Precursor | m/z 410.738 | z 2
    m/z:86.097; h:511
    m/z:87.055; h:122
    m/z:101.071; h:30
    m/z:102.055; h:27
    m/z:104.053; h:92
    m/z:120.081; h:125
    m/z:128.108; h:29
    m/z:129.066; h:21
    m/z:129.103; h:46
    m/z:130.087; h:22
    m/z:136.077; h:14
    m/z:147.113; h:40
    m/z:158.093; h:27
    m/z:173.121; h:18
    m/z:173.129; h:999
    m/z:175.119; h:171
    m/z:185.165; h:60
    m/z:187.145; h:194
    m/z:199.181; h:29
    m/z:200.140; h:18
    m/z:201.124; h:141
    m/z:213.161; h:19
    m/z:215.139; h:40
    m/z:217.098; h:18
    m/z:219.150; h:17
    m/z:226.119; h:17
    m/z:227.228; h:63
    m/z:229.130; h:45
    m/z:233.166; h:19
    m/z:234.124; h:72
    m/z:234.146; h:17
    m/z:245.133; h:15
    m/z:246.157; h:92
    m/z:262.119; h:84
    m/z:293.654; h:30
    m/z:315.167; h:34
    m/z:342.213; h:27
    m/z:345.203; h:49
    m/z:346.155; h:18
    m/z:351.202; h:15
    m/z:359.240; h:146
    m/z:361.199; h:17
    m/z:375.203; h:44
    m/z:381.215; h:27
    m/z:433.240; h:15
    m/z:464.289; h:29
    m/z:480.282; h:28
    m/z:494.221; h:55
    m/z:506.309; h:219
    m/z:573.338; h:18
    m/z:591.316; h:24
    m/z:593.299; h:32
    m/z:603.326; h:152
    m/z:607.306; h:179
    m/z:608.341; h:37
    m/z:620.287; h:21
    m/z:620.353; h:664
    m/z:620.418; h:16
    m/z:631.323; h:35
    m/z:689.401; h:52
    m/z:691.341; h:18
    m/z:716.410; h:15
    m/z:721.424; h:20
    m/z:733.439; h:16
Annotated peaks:
a2 173.129
y5 620.353
Imm-L/I 86.097
y4 506.309
y1 175.119
y5-NH3 603.326
y3 359.240
b2 201.124
Imm-F 120.081
Imm-N 87.055
y2 246.157
int NF 262.119
int NF-CO 234.124
y2-NH3 229.130
int LNF 375.203
b3 315.167
y1-NH3 158.093
y3-NH3 342.213
y6 733.439
y6-NH3 716.410
Hits: {"SLNFIAR": "high"}
Theoretical neutral mass: 819.4603 Da; Intensity explained: 70%; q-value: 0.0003; From protein: Vitellogenin 5 precursor (vtg5, A0A8M1N6R0); Residues: 1310-1316

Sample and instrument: Sample organism: Danio rerio. Proteins were subjected to digestion with trypsin. Precursors were fragmented using HCD.